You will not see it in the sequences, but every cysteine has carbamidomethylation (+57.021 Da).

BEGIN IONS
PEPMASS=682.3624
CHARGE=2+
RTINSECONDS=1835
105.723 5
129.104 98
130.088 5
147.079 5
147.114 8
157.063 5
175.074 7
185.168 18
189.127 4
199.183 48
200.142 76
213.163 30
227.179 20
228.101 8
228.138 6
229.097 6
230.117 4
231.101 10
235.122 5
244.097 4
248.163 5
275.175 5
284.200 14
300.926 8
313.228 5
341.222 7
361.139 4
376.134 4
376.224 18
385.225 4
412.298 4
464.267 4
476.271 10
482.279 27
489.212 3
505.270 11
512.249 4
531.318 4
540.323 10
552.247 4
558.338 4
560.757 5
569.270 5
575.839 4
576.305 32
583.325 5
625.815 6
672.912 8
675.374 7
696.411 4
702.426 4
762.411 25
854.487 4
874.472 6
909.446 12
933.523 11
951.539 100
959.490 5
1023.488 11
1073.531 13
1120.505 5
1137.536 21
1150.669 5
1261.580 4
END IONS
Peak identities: 147.114: y1 +K | 275.175: y2 +Q | 376.224: y3 +T | 505.270: y4 +E | 576.305: y5 +A | 675.374: y6 +V | 762.411: y7 +S | 909.446: y8 +M[+15.9949] | 1023.488: y9 +N | 512.249: y9 2+ | 1137.536: y10 +N | 569.270: y10 2+ | 625.815: y11 2+ +L | 227.179: b2 +IL | 341.222: b3 +N | 129.104: y1-H2O | 130.088: y1-NH3 | 959.490: y9-CH4SO | 1073.531: y10-CH4SO | 1120.505: y10-NH3 | 560.757: y10-NH3 2+ | 199.183: a2 | 313.228: a3 | 376.134: int. NNM[+15.9949]
Call: ILNNM[+15.9949]SVAETQK [fairly high]
Theoretical neutral mass: 1362.6813 Da
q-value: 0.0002
Source protein: Toxic anion resistance protein (RAK27_13155, A0AAW9JS43)
Location: 70-81
Protein's organism: Carnobacterium maltaromaticum
Residues the ladder does not order: none

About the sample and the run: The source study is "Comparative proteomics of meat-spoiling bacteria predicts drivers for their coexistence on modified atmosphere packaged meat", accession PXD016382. The sample: material: bacterial cells; medium: meat simulation medium; time: exponential growth phase. The proteins were cleaved with trypsin. Which instrument and fragmentation? Q Exactive HF-X and HCD.